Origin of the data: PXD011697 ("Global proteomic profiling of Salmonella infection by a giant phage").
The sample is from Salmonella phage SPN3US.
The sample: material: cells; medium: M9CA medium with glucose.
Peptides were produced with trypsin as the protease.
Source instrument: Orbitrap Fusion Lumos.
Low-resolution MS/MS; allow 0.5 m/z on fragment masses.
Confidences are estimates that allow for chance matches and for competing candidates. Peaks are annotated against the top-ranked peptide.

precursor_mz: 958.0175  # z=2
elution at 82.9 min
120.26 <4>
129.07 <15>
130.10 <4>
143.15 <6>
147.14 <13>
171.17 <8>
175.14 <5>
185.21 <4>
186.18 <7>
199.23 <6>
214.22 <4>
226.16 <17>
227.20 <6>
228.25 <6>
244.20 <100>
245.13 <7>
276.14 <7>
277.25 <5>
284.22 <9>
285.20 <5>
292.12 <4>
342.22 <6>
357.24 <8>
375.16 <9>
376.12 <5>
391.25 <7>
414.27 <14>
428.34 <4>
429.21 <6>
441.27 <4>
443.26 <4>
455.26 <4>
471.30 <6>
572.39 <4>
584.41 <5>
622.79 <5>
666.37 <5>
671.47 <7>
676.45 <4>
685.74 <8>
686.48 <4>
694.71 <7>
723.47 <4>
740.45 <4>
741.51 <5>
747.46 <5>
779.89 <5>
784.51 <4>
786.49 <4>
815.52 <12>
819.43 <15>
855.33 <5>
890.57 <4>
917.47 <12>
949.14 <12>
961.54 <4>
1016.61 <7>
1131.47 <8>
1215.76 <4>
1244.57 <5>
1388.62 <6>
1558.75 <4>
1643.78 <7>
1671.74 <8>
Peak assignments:
147.14,y1
244.20,y2
357.24,y3
414.27,y4
671.47,y7
784.51,y8
815.52,y15^2
171.17,b2
471.30,b5
740.45,b7
855.33,b8
1131.47,b10
1244.57,b11
1388.62,b13
1558.75,b15
1671.74,b16
129.07,y1-H2O
226.16,y2-H2O
723.47,b7-NH3
143.15,a2
443.26,a5
949.14,parent-H2O^2
First choice: AVDNALRDFELSGIGLPK (99%)
Precursor error: -0.3 ppm; Explained intensity: 53%; Backbone bonds with an ion: 12 of 17; Neutral mass: 1914.020 Da